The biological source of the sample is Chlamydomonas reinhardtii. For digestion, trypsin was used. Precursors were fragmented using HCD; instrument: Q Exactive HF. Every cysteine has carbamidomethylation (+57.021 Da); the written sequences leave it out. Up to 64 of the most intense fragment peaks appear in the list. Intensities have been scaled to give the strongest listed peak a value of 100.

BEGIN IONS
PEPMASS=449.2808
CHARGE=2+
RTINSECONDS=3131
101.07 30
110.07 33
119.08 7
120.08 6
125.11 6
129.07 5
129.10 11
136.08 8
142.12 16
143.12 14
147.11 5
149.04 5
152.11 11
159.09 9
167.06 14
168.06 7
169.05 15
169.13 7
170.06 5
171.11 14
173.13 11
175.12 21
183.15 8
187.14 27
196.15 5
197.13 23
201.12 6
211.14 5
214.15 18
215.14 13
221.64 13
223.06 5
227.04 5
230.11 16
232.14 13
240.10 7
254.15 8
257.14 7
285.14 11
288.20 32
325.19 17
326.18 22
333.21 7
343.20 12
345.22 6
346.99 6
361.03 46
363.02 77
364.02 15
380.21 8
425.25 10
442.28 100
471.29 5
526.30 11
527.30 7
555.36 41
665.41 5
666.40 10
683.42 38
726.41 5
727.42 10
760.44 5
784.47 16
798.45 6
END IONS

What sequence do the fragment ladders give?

The precursor appears at m/z 449.2808 with charge 2+; its neutral mass is 896.547 Da.

The y ions, taken from the C-terminus, build up from water plus a proton (19.018):
y1 175.12: +156.10 = R
y2 232.14: +57.02 = G
y3 345.22: +113.08 = L/I
y4 442.28: +97.06 = P
y5 555.36: +113.08 = L/I
y6 683.42: +128.06 = Q
y7 784.47: +101.05 = T
The last y ion falls 113.08 short of MH+, which corresponds to L/I

b ions in order from the N-terminus, measured from a proton (1.007):
b2 215.14: +214.13 = maybe L/I + T; order not shown
b3 343.20: +128.06 = Q

Matched peptide: LTQLPLGR. Calculated mass: 896.544 Da. Telling L from I takes more than these masses.

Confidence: 0.99
Peak identities: imm Q (101.07), y1 (175.12), a2 (187.14), b2-H2O (197.13), b2 (215.14), y4²⁺ (221.64), y2 (232.14), b3-H2O (325.19), b3 (343.20), y3 (345.22), y4-NH3 (425.25), y4 (442.28), y5 (555.36), y6-NH3 (666.40), y6 (683.42), y7 (784.47)